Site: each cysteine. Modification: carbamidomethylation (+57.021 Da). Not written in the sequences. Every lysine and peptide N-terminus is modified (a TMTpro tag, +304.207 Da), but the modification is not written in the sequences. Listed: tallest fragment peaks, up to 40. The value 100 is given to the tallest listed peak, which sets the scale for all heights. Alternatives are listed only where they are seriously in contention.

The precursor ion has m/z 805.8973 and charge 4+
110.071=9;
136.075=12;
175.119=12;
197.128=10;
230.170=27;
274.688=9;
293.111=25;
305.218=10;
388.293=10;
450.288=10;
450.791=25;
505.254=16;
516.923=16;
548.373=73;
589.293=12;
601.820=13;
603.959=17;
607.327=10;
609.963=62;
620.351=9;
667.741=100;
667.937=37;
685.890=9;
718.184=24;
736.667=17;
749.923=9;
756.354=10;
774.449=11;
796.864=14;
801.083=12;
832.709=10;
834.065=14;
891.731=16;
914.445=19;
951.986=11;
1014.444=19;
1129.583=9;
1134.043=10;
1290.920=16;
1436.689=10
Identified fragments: 548.373 -> y2 +PK | 274.688 -> y2 2+ | 601.820 -> b8 2+ | 505.254 -> b11 3+ +SHS | 914.445 -> b14 2+ +AQD | 609.963 -> b14 3+ | 1134.043 -> b17 2+ +FYE | 756.354 -> b17 3+ | 891.731 -> b20 3+ +NYE | 110.071 -> Imm-H | 136.075 -> Imm-Y
Top hit: TRDEALPDSHSAQDFYENYEPK, probability 0.60
Neutral mass: 3219.560 Da

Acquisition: Sampled organism(s): Homo sapiens. Cleaved with trypsin. Fragmentation: HCD; instrument: Orbitrap Astral.